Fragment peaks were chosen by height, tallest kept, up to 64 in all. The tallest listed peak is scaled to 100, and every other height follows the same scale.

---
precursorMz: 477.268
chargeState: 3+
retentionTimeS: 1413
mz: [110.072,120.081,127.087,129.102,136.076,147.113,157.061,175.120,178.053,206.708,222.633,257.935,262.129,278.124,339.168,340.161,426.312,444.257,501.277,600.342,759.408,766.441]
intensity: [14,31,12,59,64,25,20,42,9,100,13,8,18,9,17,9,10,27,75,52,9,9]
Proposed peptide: KLAIEM[Oxidation]GAVGPTAR
Confidence: fairly high, 90%
Runners-up: none
Modified residues: oxidation on M6; Monoisotopic mass: 1428.7759 Da; Explained intensity: 36%; Protein match: Membrane-bound hydrogenase subunit alpha (mbhL, Q8U0Z6); Protein positions: 209-222; Taxon: Pyrococcus furiosus; Observed mass: 1428.782 Da; Order not shown by the fragments: K1-I4, E5-G7, P11-A13
Assignments: 501.28 is y5+; 600.34 is y6+; 175.12 is y1+; 444.26 is y4+; 222.63 is y4++; 426.31 is b4+; 759.41 is b7+

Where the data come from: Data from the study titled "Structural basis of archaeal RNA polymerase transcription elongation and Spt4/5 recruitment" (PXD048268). Species sampled: Pyrococcus furiosus. Sample conditions: material: His-tag affinity eluate from cell lysate; genotype: His-tagged rpoD (RNA polymerase subunit D); treatment: pulldown bait: His-tagged RNA polymerase; time: 12 hours growth; medium: half-strength SME with yeast extract, peptone, pyruvate; setting: 95 °C, anaerobic. Cleavage enzyme: trypsin. Data were collected on Q Exactive HF.